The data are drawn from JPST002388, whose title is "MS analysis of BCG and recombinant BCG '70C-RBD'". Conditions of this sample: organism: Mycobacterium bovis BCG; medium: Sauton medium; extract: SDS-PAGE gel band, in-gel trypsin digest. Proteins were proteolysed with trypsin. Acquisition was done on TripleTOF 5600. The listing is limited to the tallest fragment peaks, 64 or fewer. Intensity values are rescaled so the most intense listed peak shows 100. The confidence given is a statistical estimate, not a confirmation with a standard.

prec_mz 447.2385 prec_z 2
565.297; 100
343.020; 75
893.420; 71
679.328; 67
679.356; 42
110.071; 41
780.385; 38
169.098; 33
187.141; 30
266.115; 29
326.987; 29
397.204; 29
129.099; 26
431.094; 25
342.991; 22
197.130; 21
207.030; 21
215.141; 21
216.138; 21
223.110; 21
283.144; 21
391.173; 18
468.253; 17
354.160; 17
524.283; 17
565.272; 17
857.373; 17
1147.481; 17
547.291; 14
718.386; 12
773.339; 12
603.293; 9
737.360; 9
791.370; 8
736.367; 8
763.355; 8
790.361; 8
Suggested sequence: LTNPAYSK
Reliability: very high, 99%
Mods: none; Chemical formula: C40H64N10O13; Explained intensity: 37%; Bonds covered: 5 of 7; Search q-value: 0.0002; Residues whose order the peaks leave open: Y6-K8
Peak annotations:
565.297; 100 y5+
343.020; 75 n/a
893.420; 71 n/a
679.328; 67 y6+
679.356; 42 n/a
110.071; 41 n/a
780.385; 38 y7+
169.098; 33 n/a
187.141; 30 a2+
266.115; 29 n/a
326.987; 29 n/a
397.204; 29 y3+
129.099; 26 n/a
431.094; 25 n/a
342.991; 22 n/a
197.130; 21 b2-H2O+
207.030; 21 n/a
215.141; 21 b2+
216.138; 21 y2-H2O+
223.110; 21 n/a
283.144; 21 n/a
391.173; 18 n/a
468.253; 17 y4+
354.160; 17 n/a
524.283; 17 n/a
565.272; 17 n/a
857.373; 17 n/a
1147.481; 17 n/a
547.291; 14 y5-H2O+
718.386; 12 n/a
773.339; 12 n/a
603.293; 9 n/a
737.360; 9 n/a
791.370; 8 n/a
736.367; 8 n/a
763.355; 8 y7-NH3+
790.361; 8 n/a